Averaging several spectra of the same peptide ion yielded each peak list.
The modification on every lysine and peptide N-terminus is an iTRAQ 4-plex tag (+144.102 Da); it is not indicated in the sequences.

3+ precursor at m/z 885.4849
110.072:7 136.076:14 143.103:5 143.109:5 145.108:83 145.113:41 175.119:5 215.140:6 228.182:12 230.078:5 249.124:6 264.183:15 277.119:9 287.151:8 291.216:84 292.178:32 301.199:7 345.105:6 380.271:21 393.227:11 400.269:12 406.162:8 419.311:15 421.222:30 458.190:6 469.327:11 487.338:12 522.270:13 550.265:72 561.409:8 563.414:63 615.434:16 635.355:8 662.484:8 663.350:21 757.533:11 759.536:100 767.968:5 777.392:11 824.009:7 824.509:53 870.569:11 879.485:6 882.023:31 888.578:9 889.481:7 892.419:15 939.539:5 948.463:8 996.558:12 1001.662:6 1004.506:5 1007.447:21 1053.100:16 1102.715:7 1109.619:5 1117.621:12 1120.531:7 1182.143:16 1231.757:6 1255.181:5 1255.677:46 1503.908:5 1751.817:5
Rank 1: FEELNDDLFRETLEPVKK (prob. 99%)
Modifications: only the fixed ones | Formula: C112[13C]9H192N27[15N]3O36 | Explained intensity: 75%
Matched peaks: 145.108 is tag ion, 215.140 is TL internal, 230.078 is ND internal, 264.183 is a1, 291.216 is y1, 292.178 is b1, 345.105 is NDD internal, 380.271 is y4²⁺, 393.227 is a2, 421.222 is b2, 458.190 is LNDD internal, 469.327 is PVK internal, 522.270 is a3, 550.265 is b3, 563.414 is y2, 635.355 is a4, 662.484 is y3, 663.350 is b4, 759.536 is y4, 767.968 is y10²⁺, 777.392 is b5, 824.509 is y11²⁺, 870.569 is y5-H2O, 879.485 is precursor-H2O³⁺, 882.023 is y12²⁺, 888.578 is y5, 892.419 is b6, 939.539 is y13²⁺, 948.463 is b14²⁺, 996.558 is y14²⁺, 1001.662 is y6, 1007.447 is b7, 1053.100 is y15²⁺, 1102.715 is y7, 1117.621 is y16²⁺, 1120.531 is b8, 1182.143 is y17²⁺, 1231.757 is y8

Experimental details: This one is from Plasmodium falciparum. Fragmentation: HCD.